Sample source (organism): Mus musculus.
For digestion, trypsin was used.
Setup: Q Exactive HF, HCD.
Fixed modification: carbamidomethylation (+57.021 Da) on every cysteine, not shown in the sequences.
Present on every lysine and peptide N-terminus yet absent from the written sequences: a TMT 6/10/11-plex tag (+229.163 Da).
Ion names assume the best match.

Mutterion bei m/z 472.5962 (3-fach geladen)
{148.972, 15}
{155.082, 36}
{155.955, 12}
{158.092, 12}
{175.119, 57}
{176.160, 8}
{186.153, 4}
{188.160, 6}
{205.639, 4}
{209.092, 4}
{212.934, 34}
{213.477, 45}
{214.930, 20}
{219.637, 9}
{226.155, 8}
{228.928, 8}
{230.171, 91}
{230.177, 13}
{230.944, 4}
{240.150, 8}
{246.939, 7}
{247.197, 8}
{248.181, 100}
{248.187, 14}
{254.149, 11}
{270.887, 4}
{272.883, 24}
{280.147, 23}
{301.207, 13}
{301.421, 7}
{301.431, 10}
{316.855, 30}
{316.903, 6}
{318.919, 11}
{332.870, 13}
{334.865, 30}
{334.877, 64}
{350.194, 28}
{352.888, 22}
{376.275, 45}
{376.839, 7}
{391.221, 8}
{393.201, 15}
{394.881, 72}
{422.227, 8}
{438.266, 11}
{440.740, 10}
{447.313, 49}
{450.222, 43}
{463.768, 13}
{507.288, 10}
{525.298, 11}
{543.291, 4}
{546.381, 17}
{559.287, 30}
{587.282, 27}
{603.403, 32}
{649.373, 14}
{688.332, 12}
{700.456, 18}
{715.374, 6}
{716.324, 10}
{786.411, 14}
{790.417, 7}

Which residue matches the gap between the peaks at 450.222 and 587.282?
The gap is 137.060, which matches histidine (H), residue mass 137.059.

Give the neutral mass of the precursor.
1414.767 Da, which is the difference m/z − 1.00728 multiplied by 3.

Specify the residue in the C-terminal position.
Lysine, i.e. K.

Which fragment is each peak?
{"376.275": "y1", "447.313": "y2", "546.381": "y3", "603.403": "y4", "700.456": "y5", "393.201": "b1", "450.222": "b2", "587.282": "b3", "716.324": "b4", "422.227": "a2", "559.287": "a3", "688.332": "a4", "254.149": "int PGV", "230.171": "intact tag"}

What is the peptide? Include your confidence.
M(diox)GHEPGVAK
Reliability: high

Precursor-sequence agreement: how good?
+1.7 ppm, based on a calculated m/z of 472.5954.

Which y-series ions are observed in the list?
y1, y2, y3, y4 and y5.

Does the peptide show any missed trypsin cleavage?
Missed sites: 0.